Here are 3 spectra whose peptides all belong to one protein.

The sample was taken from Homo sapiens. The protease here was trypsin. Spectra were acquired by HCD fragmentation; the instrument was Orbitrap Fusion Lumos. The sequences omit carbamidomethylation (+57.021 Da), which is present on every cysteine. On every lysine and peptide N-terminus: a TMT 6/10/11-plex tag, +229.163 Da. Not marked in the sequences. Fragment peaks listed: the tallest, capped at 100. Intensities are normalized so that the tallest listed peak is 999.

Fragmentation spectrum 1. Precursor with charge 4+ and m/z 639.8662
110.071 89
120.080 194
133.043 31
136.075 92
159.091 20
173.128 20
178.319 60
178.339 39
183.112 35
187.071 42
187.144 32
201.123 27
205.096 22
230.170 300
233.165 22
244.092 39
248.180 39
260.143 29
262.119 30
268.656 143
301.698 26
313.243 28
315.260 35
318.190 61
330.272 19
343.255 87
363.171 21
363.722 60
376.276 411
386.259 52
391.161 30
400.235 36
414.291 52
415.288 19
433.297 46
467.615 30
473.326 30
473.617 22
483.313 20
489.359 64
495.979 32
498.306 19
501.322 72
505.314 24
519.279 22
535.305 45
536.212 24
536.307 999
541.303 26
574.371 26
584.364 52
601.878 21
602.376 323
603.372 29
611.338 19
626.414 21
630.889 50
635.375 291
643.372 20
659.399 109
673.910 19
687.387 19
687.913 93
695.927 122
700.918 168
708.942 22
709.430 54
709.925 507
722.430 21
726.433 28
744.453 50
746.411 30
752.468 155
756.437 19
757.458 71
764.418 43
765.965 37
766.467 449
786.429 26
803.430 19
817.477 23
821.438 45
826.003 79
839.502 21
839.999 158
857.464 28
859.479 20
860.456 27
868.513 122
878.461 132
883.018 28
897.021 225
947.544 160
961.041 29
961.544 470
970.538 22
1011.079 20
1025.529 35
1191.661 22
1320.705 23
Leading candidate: LASTPFKGGTLFGGEVCK (confidence 99%)
Marked peaks: 120.080 is immonium F; 133.043 is immonium C(cam); 187.071 is GE internal; 205.096 is FG internal; 230.170 is cleaved tag; 244.092 is GGE internal; 260.143 is y2-NH3++; 262.119 is FGG internal; 268.656 is y2++; 315.260 is a1; 318.190 is y3++; 343.255 is b1; 376.276 is y1; 391.161 is FGGE internal; 414.291 is b2; 415.288 is KG internal; 473.326 is a3; 483.313 is b3-H2O; 501.322 is b3; 519.279 is y2-NH3; 536.307 is y2; 584.364 is b4-H2O; 602.376 is b4; 630.889 is b8++; 635.375 is y3; 659.399 is b9++; 700.918 is b10-H2O++; 709.925 is b10++; 746.411 is y4-H2O; 757.458 is b11-H2O++; 764.418 is y4; 766.467 is b11++; 803.430 is y5-H2O; 817.477 is PFKGGT internal; 821.438 is y5; 839.999 is b12++; 860.456 is y6-H2O; 868.513 is b13++; 878.461 is y6; 897.021 is b14++; 961.544 is b15++; 1011.079 is b16++; 1025.529 is y7

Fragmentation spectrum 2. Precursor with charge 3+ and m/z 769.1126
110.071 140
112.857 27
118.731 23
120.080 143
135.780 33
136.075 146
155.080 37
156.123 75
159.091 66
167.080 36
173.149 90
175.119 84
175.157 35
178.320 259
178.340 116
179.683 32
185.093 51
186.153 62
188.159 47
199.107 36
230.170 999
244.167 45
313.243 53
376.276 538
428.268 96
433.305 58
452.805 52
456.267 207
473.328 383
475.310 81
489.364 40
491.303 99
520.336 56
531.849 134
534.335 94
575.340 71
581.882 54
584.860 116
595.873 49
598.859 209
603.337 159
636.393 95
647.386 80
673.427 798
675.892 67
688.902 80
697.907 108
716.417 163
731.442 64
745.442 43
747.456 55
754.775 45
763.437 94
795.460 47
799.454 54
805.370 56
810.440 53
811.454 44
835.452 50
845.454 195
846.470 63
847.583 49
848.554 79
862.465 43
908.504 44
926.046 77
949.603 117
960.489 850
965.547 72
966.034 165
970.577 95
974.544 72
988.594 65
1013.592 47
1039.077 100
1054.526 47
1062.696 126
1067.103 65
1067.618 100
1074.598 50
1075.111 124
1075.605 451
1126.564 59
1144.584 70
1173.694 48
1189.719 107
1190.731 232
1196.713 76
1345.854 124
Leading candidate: PEFLEDPSVLTKDK (confidence 99%)
Marked peaks: 120.080 is immonium F; 230.170 is cleaved tag; 376.276 is y1; 428.268 is a2; 456.267 is b2; 475.310 is y4++; 491.303 is y2; 531.849 is y5++; 575.340 is a3; 603.337 is b3; 673.427 is y8++; 716.417 is b4; 763.437 is parent-NH3+++; 795.460 is y10++; 845.454 is b5; 848.554 is y3; 949.603 is y4; 960.489 is b6; 965.547 is b13++; 1062.696 is y5; 1126.564 is b8-H2O; 1144.584 is b8; 1345.854 is y8

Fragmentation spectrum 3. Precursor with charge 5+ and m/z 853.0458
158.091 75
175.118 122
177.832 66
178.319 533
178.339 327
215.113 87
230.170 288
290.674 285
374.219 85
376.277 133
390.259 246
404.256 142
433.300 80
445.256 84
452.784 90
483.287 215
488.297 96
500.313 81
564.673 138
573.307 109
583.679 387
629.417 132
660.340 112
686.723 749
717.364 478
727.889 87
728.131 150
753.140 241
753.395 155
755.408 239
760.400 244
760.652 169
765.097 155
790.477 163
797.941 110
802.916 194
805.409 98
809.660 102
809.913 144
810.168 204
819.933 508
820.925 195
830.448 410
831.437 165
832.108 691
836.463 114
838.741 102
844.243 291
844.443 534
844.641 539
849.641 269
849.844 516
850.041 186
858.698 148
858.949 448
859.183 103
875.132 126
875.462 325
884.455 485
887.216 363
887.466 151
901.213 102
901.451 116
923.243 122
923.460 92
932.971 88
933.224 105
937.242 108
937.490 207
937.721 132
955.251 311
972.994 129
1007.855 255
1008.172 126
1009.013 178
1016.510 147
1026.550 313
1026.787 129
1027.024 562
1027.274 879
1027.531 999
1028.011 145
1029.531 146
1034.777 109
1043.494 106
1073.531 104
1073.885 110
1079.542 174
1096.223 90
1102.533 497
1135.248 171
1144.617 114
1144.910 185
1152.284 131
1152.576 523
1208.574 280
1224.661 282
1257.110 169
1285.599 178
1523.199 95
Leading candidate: NRPPLPAGTNSKGPPDFSSDEEREPTPVLGSGAAAAGR (confidence 99%)
Marked peaks: 158.091 is y1-NH3; 175.118 is y1; 215.113 is y2-NH3; 230.170 is cleaved tag; 290.674 is b3-NH3++; 374.219 is y4; 404.256 is b5++; 445.256 is y5; 452.784 is b6++; 483.287 is b2-NH3; 488.297 is b7++; 500.313 is b2; 564.673 is b12+++; 573.307 is y7; 583.679 is b13+++; 660.340 is y8; 686.723 is b16+++; 717.364 is y9; 755.408 is y16++; 790.477 is b5-NH3; 819.933 is y17++; 830.448 is y10; 832.108 is b20+++; 849.641 is parent-NH3^5; 849.844 is parent-NH3^5 M+1; 850.041 is parent-NH3^5 M+2; 875.132 is b21+++; 875.462 is y18-H2O++; 884.455 is y18++; 932.971 is y19-H2O++; 1026.550 is y12; 1096.223 is y31+++; 1102.533 is y22++; 1208.574 is y24++; 1224.661 is y14; 1257.110 is y25++; 1285.599 is y26++

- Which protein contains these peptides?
  Lamina-associated polypeptide 2, isoform alpha (TMPO, P42166).

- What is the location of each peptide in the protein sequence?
  PEFLEDPSVLTKDK (2-15), NRPPLPAGTNSKGPPDFSSDEEREPTPVLGSGAAAAGR (49-86), LASTPFKGGTLFGGEVCK (668-685).

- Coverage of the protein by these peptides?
  The coverage comes to 70 of 694 residues, or 10%.